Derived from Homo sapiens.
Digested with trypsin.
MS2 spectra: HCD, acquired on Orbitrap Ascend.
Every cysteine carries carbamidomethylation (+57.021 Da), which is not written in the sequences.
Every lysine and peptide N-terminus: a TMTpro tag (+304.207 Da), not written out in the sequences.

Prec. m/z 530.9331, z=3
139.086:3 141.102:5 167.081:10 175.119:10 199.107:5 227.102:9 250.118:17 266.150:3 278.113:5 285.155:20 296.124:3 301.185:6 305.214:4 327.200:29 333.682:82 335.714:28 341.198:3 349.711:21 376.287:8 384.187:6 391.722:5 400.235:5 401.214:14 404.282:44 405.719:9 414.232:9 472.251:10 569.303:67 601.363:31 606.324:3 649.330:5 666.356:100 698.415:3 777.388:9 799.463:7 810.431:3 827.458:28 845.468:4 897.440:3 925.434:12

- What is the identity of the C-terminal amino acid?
  R = arginine.

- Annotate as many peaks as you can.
  175.119,y1 +R
401.214,y3 +PE
472.251,y4 +A
569.303,y5 +P
285.155,y5(2+)
666.356,y6 +P
333.682,y6(2+)
404.282,b1 +V
925.434,b5
384.187,y3-17
649.330,y6-17
777.388,y7-18
601.363,b3-98
698.415,b4-98
827.458,b5-98
376.287,a1
897.440,a5
199.107,internal PE-28
227.102,internal PE
266.150,internal PPA
305.214,tag ion

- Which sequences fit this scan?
  VQS(+79.97)PEPPAPER (confidence 99%)

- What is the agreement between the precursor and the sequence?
  The deviation from the calculated m/z of 530.9331 is 0.0 ppm.

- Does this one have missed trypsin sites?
  The peptide contains none.

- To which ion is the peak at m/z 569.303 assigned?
  You are looking at y5 at m/z 569.303, which corresponds to the last 5 residues (PAPER), charge 1+.

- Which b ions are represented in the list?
  b1 and b5.